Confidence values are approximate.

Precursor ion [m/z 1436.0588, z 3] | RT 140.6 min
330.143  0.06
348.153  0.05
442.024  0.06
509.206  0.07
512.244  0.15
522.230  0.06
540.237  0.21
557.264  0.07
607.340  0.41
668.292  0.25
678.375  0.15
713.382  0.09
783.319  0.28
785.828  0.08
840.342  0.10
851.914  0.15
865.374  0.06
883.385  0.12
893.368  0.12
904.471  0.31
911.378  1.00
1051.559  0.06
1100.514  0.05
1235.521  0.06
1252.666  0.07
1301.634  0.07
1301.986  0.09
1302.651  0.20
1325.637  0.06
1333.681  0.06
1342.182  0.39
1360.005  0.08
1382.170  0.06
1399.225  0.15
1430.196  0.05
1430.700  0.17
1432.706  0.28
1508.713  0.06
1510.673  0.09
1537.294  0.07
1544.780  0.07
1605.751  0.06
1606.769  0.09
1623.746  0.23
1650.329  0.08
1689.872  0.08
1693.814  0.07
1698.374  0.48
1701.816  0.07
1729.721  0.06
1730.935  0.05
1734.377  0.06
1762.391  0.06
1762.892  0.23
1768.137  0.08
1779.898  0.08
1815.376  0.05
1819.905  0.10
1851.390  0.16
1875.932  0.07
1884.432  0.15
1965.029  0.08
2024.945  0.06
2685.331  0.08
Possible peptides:
- TETAHQDGAPPEYLLPGSSERPLMALLPQSSQPEAPSYLK: 0.90
Modified residues: none; Mass error: +6.5 ppm; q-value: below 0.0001; Protein: Clustered mitochondria protein homolog (si:ch211-166a6.5, A0A671VX12); Residues: 175-214; Measured neutral mass: 4305.155 Da; Residues the ladder does not order: T1-H5, P10-L14, P16-L26, L27-Q32, P33-E34, P36-K40
Peaks accounted for: 607.340 y5 | 678.375 y6 | 904.471 y8 | 1544.780 y14 | 1342.182 y25^2 | 1698.374 y31^2 | 1762.391 y33^2 | 1819.905 y34^2 | 540.237 b5 | 668.292 b6 | 783.319 b7 | 840.342 b8 | 911.378 b9 | 1510.673 b14 | 1623.746 b15 | 1701.816 b32^2 | 1333.681 y25-NH3^2 | 522.230 b5-H2O | 893.368 b9-H2O | 1605.751 b15-H2O | 512.244 a5 | 883.385 a9 | 330.143 internal-PSY-H2O | 348.153 internal-PSY | 713.382 internal-PPEYLL | 1762.892 y33^2 isotope

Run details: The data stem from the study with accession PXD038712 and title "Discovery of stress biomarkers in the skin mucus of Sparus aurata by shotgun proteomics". The sample analysed here came from Sparus aurata. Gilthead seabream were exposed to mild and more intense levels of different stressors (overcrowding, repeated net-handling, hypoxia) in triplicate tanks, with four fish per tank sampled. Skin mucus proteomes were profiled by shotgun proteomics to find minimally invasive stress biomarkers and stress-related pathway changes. Proteins were cut into peptides with trypsin. The mass spectrometer used for acquisition was Q Exactive.